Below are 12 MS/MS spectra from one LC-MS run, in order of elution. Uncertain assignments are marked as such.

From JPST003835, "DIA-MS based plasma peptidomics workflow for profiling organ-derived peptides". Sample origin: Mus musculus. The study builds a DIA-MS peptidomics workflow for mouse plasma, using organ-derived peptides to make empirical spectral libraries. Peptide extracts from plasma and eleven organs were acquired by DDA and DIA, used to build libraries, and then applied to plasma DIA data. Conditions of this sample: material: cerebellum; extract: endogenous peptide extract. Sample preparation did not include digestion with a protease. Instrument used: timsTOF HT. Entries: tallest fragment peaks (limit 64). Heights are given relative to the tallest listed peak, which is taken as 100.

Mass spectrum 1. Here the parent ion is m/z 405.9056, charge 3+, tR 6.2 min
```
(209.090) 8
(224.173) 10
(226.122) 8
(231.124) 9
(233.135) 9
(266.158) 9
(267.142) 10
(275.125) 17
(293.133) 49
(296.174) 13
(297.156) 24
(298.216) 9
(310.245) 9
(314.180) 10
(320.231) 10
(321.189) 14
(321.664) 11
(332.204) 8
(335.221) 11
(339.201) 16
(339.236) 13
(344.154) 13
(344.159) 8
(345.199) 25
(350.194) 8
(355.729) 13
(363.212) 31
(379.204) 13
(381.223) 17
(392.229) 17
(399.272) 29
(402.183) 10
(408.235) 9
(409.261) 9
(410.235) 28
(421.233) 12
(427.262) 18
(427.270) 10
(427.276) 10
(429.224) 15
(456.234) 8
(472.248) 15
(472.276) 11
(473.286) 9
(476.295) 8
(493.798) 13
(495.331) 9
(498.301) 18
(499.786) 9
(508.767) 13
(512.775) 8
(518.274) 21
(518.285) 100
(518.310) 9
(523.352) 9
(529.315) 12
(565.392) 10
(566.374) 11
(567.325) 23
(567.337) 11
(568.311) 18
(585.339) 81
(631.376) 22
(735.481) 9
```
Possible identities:
1) SAANKLIPKHH, probability 0.99
Labelled peaks:
m/z 518.285: y4
m/z 585.339: b6
m/z 293.133: y2
m/z 567.325: b6-H2O
m/z 631.376: y5
m/z 568.311: b6-NH3
m/z 275.125: y2-H2O
m/z 472.248: b5
m/z 493.798: y8^2
m/z 421.233: y3
m/z 529.315: y9^2
m/z 427.270: int. ANKL
m/z 344.159: b4

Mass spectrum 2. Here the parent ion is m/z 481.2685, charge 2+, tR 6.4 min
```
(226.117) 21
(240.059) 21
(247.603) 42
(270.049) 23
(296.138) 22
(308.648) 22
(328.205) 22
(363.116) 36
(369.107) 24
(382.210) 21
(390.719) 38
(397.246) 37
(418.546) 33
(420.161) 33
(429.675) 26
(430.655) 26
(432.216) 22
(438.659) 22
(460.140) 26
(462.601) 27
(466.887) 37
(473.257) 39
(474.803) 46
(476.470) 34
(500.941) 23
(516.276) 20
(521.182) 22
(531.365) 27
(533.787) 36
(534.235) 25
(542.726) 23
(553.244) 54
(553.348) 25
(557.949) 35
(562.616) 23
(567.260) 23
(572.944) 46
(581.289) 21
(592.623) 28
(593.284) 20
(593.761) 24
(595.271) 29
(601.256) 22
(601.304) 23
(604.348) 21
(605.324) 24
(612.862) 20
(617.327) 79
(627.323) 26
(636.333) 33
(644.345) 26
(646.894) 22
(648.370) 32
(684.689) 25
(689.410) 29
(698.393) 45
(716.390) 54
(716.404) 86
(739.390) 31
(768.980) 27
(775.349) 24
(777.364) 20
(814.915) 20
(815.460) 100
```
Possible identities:
1) VGSKTSGVVQ, probability 0.40
2) anything else, probability 0.60
Labelled peaks:
m/z 815.460: b9
m/z 617.327: b7
m/z 716.390: b8
m/z 698.393: b8-H2O
m/z 226.117: b3-H2O

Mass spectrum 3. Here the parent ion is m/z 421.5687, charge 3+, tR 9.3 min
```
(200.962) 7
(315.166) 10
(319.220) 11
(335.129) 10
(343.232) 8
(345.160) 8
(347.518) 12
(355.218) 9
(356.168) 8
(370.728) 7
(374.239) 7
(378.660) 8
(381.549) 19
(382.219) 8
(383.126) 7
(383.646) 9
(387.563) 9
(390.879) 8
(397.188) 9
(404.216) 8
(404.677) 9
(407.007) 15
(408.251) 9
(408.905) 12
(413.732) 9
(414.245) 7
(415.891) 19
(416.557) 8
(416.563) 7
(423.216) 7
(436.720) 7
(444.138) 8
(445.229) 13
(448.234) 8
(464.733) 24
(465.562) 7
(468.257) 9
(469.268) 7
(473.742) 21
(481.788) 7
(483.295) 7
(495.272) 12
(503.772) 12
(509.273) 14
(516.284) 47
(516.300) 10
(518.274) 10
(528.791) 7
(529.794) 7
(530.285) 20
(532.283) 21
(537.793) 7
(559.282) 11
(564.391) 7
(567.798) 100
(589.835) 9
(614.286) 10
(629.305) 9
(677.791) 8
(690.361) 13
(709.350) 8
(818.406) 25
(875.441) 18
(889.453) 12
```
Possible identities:
1) KAGAEREFKGLG, probability 0.98
Labelled peaks:
m/z 567.798: y11^2
m/z 532.283: y10^2
m/z 415.891: precursor-NH3^3
m/z 509.273: b9^2
m/z 445.229: b8^2
m/z 889.453: b8
m/z 503.772: y9^2
m/z 559.282: y11-NH3^2
m/z 468.257: y8^2
m/z 436.720: b8-NH3^2
m/z 528.791: b10-H2O^2
m/z 537.793: b10^2
m/z 374.239: y4

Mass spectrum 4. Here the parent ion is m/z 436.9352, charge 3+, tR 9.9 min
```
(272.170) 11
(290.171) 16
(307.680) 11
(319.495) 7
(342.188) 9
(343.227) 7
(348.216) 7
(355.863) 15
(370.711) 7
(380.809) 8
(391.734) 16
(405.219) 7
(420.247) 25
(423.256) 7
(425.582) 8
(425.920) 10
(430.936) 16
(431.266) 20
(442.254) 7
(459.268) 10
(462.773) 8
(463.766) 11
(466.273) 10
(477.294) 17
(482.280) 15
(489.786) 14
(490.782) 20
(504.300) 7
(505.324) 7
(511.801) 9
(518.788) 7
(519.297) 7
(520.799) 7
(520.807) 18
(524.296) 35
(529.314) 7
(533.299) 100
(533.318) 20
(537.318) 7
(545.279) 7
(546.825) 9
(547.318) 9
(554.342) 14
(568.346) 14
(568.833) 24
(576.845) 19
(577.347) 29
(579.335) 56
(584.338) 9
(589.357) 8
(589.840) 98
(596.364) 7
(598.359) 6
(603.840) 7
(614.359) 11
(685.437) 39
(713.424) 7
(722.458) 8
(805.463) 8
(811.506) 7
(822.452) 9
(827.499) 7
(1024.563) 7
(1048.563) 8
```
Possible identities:
1) LLSRGSVPRAPR, probability 0.95
Labelled peaks:
m/z 533.299: y10-NH3^2
m/z 589.840: y11-NH3^2
m/z 579.335: y5-NH3
m/z 685.437: a7
m/z 420.247: y8^2
m/z 431.266: precursor-NH3^3
m/z 391.734: y7^2
m/z 430.936: precursor-H2O^3
m/z 290.171: y5-NH3^2
m/z 482.280: y4-NH3
m/z 489.786: y9-NH3^2
m/z 272.170: y2
m/z 307.680: b6^2
m/z 614.359: b6
m/z 822.452: y8-NH3
m/z 589.357: y11-H2O^2
m/z 348.216: y6^2
m/z 713.424: b7
m/z 596.364: y5
m/z 598.359: y11^2

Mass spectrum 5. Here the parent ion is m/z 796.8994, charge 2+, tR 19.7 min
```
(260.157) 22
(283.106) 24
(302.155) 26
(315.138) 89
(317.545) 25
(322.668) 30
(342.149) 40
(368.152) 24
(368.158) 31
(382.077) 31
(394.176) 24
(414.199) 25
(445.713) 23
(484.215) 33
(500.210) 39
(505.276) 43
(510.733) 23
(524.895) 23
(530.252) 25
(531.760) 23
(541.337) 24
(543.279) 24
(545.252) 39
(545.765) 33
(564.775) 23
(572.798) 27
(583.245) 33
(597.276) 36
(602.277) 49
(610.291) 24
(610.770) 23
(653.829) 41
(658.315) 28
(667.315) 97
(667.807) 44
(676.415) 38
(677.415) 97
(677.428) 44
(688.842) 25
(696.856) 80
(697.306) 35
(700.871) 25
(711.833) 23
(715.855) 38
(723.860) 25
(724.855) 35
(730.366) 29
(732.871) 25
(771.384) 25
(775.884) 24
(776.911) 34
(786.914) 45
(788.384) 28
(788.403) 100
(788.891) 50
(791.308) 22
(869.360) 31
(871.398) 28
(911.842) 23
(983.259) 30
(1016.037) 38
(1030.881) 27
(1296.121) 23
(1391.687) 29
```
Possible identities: none found

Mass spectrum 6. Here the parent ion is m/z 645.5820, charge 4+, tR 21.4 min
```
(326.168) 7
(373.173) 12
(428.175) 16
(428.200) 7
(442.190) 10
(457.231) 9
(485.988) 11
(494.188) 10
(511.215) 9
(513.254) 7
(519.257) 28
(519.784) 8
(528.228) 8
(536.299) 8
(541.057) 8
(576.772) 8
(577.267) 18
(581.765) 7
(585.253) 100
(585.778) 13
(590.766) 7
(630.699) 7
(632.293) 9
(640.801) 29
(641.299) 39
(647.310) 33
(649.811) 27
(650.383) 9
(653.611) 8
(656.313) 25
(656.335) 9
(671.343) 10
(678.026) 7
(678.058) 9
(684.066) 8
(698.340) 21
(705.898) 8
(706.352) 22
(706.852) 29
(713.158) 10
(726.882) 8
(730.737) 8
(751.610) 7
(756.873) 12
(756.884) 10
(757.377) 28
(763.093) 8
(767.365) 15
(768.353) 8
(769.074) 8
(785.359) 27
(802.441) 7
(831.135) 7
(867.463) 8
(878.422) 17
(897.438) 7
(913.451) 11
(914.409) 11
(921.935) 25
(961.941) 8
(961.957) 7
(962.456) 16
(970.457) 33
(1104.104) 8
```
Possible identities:
1) KSDPDLETPWARHPFGRQLLES, probability 0.45
2) anything else, probability 0.55
Labelled peaks:
m/z 757.377: a7
m/z 785.359: b7
m/z 767.365: b13^2
m/z 656.335: b6
m/z 576.772: b10-NH3^2
m/z 768.353: b7-NH3
m/z 705.898: y12^2
m/z 802.441: y7

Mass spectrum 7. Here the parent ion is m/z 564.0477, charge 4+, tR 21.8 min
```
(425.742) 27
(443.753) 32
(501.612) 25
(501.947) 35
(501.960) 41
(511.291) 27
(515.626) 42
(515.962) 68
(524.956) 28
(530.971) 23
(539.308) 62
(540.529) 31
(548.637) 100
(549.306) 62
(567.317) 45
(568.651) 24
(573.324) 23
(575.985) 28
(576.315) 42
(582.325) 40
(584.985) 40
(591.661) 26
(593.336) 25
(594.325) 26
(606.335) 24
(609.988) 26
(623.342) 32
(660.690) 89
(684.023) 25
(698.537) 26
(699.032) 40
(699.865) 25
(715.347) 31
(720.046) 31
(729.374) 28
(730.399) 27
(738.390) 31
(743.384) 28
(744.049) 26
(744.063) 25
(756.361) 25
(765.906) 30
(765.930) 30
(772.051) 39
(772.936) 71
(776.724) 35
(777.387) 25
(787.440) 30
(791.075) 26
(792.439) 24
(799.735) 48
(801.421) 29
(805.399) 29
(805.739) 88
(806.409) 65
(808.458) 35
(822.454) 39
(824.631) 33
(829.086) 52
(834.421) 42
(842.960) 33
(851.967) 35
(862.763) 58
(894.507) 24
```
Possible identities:
1) TAITVGTGAAWLGMVTFLCDLL, probability 0.50
2) anything else, probability 0.50
Labelled peaks:
m/z 806.409: y7-H2O
m/z 576.315: y5

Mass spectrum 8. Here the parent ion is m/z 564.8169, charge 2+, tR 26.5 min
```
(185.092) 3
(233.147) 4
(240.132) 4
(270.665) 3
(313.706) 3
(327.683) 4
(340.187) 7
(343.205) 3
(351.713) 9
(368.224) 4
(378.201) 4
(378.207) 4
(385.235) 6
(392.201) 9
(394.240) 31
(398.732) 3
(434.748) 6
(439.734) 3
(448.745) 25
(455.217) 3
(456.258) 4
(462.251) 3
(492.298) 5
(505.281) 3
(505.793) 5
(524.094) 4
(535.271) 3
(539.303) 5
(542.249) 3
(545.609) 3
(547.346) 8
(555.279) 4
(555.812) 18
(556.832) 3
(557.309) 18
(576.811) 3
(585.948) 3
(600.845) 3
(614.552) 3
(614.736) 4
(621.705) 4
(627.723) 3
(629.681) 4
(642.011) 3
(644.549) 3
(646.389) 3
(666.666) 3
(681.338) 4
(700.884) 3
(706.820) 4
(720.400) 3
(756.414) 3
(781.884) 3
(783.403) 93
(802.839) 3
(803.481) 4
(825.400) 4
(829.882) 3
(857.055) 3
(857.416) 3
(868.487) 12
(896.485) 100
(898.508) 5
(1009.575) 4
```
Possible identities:
1) EGRITPELLT, probability 0.95
Labelled peaks:
m/z 896.485: b8
m/z 783.403: b7
m/z 448.745: b8^2
m/z 555.812: precursor-H2O^2
m/z 557.309: b5
m/z 868.487: a8
m/z 392.201: b7^2
m/z 340.187: int. PEL
m/z 539.303: b5-H2O
m/z 233.147: y2
m/z 456.258: b4
m/z 327.683: b6^2
m/z 1009.575: b9
m/z 505.281: b9^2
m/z 439.734: b8-H2O^2

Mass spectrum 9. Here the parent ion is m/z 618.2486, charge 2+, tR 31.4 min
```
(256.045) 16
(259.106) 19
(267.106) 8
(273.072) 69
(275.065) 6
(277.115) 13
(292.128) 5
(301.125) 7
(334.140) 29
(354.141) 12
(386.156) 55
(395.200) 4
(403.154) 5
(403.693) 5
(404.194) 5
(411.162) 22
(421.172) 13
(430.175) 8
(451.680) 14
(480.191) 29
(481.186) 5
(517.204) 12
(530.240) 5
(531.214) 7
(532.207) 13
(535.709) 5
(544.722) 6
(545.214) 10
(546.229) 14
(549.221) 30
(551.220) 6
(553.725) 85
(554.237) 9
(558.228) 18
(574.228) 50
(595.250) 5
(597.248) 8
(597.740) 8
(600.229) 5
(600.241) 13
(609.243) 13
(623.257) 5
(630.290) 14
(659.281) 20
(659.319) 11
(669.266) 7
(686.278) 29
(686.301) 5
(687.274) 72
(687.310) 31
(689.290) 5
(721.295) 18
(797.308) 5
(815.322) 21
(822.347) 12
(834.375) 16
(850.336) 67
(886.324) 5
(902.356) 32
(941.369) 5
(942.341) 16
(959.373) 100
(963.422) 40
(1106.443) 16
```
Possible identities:
1) GFSEEHNTWE, probability 0.85
2) anything else, probability 0.15
Labelled peaks:
m/z 687.274: b6
m/z 902.356: b8
m/z 549.221: y4
m/z 334.140: y2
m/z 686.278: y5
m/z 815.322: y6
m/z 451.680: b8^2
m/z 421.172: b4
m/z 609.243: precursor-H2O^2
m/z 532.207: b5-H2O
m/z 531.214: y4-H2O
m/z 669.266: b6-H2O
m/z 544.722: b9^2
m/z 403.154: b4-H2O
m/z 797.308: y6-H2O
m/z 535.709: b9-H2O^2
m/z 292.128: b3

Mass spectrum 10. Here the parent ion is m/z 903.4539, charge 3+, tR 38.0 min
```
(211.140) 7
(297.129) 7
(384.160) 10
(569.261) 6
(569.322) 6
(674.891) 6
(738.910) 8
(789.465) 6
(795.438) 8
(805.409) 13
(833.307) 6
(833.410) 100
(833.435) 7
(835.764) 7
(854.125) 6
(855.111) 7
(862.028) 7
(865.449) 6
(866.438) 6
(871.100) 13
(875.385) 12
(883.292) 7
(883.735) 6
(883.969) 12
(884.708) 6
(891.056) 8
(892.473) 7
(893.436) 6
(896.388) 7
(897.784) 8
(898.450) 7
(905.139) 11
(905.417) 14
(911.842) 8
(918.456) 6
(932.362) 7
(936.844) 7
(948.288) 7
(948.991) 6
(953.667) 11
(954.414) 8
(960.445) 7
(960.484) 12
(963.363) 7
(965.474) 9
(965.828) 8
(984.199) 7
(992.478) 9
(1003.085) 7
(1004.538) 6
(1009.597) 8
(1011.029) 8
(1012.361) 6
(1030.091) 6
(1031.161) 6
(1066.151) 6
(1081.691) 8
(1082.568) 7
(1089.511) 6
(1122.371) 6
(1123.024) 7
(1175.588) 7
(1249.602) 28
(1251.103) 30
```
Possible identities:
1) PLPGVGEELKQAKEIEDAEKYSFM, probability 0.90
Labelled peaks:
m/z 1249.602: y22^2
m/z 871.100: y23^3
m/z 875.385: y7
m/z 384.160: y3
m/z 965.474: y16^2
m/z 738.910: b14^2
m/z 897.784: precursor-NH3^3
m/z 795.438: b15^2
m/z 892.473: b9
m/z 211.140: b2
m/z 1123.024: y19^2
m/z 297.129: y2

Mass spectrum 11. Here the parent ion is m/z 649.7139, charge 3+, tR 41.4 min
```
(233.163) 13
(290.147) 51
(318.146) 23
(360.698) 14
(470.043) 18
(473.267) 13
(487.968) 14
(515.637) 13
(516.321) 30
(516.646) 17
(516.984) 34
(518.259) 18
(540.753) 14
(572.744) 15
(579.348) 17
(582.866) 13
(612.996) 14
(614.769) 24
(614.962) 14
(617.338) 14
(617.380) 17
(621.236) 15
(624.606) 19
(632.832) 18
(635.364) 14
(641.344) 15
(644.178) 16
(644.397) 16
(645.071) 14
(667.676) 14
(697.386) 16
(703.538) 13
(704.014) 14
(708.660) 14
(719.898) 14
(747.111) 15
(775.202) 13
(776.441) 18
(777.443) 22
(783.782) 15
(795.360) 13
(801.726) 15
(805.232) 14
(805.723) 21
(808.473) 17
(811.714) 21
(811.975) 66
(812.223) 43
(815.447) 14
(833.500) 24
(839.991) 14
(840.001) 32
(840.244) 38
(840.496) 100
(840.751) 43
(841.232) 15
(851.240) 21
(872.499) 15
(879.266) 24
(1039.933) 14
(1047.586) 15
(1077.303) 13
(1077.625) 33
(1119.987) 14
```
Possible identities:
1) LLKEGFM[Oxidation]IKRAQGRKR, probability 0.30
2) anything else, probability 0.70
Labelled peaks:
m/z 644.397: y5

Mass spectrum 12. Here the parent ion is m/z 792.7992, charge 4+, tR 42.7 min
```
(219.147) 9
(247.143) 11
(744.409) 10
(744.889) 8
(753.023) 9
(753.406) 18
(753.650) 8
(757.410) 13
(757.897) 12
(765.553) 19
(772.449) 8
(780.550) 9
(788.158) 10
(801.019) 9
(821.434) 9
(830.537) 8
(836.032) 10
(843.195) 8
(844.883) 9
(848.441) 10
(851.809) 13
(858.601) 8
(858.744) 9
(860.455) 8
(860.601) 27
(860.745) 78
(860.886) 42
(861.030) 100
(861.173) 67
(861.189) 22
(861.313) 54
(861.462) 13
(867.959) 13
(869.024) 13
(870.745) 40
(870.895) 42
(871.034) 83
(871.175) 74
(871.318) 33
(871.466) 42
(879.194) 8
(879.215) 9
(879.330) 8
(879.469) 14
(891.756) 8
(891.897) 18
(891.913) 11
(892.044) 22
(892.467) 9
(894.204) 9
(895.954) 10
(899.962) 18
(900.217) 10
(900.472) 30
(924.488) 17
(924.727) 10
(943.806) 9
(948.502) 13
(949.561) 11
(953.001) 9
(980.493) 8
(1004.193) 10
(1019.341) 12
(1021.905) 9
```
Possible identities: none found